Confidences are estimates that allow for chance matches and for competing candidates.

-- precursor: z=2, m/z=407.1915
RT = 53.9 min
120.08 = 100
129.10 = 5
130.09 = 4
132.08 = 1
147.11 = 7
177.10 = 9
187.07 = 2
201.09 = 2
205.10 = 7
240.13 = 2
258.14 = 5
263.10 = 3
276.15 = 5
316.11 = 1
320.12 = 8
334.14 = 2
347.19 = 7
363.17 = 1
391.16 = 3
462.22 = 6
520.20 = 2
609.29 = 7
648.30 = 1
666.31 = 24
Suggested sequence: FGFDAEK
Confidence: 99%
Modified residues: none | Calculated monoisotopic mass: 812.3705 Da | Cleavages seen: 6 of 6 | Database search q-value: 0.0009 | Protein match: Uncharacterized protein (AXG93_773s1860, A0A176WCI0) | Measured neutral mass: 812.368 Da
Marked peaks:
- 120.08: F immonium
- 129.10: y1-18
- 130.09: y1-17
- 147.11: y1
- 177.10: a2
- 187.07: internal DA
- 201.09: internal AE
- 205.10: b2
- 258.14: y2-18
- 263.10: internal FD
- 276.15: y2
- 316.11: internal DAE
- 320.12: internal GFD
- 334.14: internal FDA
- 347.19: y3
- 391.16: internal GFDA
- 462.22: y4
- 609.29: y5
- 648.30: y6-18
- 666.31: y6

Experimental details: The sample analysed here came from Marchantia polymorpha. Proteolysis: trypsin. Instrument and fragmentation method: Orbitrap Exploris 480, HCD.